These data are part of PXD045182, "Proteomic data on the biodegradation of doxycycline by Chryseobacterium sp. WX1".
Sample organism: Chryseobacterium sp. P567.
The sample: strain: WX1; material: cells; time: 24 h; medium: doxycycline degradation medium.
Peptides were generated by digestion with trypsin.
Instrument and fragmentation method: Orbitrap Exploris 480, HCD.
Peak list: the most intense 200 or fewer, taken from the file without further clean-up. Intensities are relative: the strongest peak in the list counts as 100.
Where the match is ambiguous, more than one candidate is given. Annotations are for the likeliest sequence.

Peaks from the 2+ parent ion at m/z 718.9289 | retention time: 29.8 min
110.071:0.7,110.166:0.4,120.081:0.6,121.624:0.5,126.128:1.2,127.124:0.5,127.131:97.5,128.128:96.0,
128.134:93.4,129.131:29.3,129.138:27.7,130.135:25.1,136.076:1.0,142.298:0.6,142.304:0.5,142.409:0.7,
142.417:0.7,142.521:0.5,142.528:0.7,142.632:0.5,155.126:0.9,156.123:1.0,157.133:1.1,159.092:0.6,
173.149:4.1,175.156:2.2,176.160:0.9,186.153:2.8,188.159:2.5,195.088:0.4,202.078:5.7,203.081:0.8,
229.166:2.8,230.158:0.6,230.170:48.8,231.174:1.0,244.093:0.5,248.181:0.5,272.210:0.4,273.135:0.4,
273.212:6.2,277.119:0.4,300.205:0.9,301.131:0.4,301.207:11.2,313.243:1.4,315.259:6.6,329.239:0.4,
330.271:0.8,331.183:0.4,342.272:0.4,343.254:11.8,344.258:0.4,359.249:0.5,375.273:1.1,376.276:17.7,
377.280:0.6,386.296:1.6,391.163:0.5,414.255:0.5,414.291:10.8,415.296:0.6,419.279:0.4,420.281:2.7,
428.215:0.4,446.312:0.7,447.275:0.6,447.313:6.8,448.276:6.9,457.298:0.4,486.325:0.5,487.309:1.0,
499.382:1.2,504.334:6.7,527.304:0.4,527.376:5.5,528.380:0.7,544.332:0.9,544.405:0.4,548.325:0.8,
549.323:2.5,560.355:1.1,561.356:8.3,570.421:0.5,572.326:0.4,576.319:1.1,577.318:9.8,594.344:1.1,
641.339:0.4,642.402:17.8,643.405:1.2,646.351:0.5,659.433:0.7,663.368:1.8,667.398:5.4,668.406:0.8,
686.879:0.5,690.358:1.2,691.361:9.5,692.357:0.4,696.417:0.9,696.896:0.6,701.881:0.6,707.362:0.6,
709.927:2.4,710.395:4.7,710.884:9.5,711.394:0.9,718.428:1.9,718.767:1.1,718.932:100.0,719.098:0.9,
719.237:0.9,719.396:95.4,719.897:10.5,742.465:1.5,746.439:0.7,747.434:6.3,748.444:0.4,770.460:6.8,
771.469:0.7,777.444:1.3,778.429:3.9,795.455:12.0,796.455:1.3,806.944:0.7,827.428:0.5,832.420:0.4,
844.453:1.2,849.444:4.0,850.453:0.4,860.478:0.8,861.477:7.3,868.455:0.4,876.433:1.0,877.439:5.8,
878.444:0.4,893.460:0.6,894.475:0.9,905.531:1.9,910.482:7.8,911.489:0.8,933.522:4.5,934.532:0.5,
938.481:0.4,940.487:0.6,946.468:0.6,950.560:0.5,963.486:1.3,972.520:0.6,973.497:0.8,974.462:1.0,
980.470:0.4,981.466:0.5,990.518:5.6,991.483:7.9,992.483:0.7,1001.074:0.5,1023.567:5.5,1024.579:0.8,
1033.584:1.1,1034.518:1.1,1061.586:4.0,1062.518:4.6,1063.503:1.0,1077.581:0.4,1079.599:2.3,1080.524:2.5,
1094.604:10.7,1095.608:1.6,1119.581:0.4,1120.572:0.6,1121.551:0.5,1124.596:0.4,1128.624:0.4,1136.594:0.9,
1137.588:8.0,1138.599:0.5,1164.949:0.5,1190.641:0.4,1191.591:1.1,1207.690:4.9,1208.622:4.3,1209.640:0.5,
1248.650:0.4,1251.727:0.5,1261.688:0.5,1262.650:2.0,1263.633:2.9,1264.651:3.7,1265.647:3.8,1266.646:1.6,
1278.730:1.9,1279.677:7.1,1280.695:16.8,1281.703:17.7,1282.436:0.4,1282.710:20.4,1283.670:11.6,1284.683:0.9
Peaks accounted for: 126.13 is tag reporter; 127.12 is tag reporter; 127.13 is tag reporter; 128.13 is tag reporter; 128.13 is tag reporter; 129.13 is tag reporter; 129.14 is tag reporter; 130.14 is tag reporter; 136.08 is immonium Y; 230.17 is whole tag; 231.17 is whole tag isotope; 315.26 is a1; 343.25 is b1; 344.26 is b1 isotope; 359.25 is y1-NH3; 376.28 is y1; 377.28 is y1 isotope; 386.30 is a2; 414.29 is b2; 415.30 is b2 isotope; 428.22 is internal ALDQ; 486.33 is y2-H2O; 487.31 is y2-NH3; 499.38 is a3; 504.33 is y2; 527.38 is b3; 528.38 is b3 isotope; 642.40 is b4; 643.41 is b4 isotope; 667.40 is y3; 668.41 is y3 isotope; 709.93 is parent-H2O^2; 718.93 is parent^2; 742.47 is a5; 770.46 is b5; 771.47 is b5 isotope; 777.44 is y4-H2O; 778.43 is y4-NH3; 795.46 is y4; 796.46 is y4 isotope; 893.46 is y5-NH3; 905.53 is a6; 910.48 is y5; 911.49 is y5 isotope; 933.52 is b6; 934.53 is b6 isotope; 1023.57 is y6; 1024.58 is y6 isotope; 1033.58 is a7; 1061.59 is b7; 1077.58 is y7-NH3; 1094.60 is y7; 1095.61 is y7 isotope
Peptide call: [TMT6plex]-LALDQYQK[TMT6plex]
Confidence in the match: firm, 99%
Modified residues: a TMT 6/10/11-plex tag on the N-terminus and a TMT 6/10/11-plex tag on K8
Chemical formula: C60[13C]8H111N13[15N]2O18
Error: -0.6 ppm
Explained intensity: 62%
Protein: Ketoacyl-ACP synthase III (EU348_10565, A0A411DMQ1)
Protein positions: 289-296
Peptide ends: one end was not made by the enzyme